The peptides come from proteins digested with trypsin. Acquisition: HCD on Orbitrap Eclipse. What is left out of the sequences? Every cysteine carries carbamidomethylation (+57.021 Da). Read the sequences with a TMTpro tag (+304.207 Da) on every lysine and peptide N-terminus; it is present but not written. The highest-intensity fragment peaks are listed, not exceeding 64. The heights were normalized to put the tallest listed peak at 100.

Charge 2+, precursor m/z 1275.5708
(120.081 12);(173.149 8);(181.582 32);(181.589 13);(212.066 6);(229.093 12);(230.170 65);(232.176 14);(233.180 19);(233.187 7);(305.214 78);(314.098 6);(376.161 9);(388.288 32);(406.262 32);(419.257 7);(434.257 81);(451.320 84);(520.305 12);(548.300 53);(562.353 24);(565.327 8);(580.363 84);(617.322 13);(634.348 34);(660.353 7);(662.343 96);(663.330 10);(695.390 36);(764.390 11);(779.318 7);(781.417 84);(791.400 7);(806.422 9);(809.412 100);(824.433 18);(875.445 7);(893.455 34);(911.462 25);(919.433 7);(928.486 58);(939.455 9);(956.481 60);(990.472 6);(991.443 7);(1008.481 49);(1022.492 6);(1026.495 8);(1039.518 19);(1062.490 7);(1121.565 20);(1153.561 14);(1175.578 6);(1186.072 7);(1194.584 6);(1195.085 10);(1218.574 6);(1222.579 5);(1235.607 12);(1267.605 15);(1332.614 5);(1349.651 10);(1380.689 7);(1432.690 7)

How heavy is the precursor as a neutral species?
2549.127 Da; that is (m/z − 1.00728) times 2.

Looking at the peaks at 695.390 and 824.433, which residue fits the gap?
Gap: 129.043 | Match: glutamate (E) | Residue mass: 129.043

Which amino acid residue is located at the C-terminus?
Lysine [K].

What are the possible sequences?
ENNFFM[+15.9949]NNLDS[+79.9663]EDEK - near certain

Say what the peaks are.
809.41 [b4] | 662.34 [b3] | 580.36 [y2] | 781.42 [a4] | 451.32 [y1] | 434.26 [b1] | 305.21 [intact tag] | 956.48 [b5] | 928.49 [a5] | 548.30 [b2] | 1008.48 [y6-H3PO4] | 695.39 [y3] | 634.35 [a3] | 893.46 [y5-H3PO4] | 406.26 [a1] | 562.35 [y2-H2O] | 1121.57 [y7-H3PO4] | 1039.52 [b6-CH4SO] | 824.43 [y4] | 1267.61 [b8-CH4SO] | 1153.56 [b7-CH4SO] | 229.09 [internal NN] | 120.08 [Imm-F] | 520.31 [a2] | 1235.61 [y8-H3PO4] | 1349.65 [y9-H3PO4] | 376.16 [internal NNF] | 939.46 [b5-NH3] | 806.42 [y4-H2O] | 1380.69 [b9-CH4SO] | 791.40 [b4-H2O]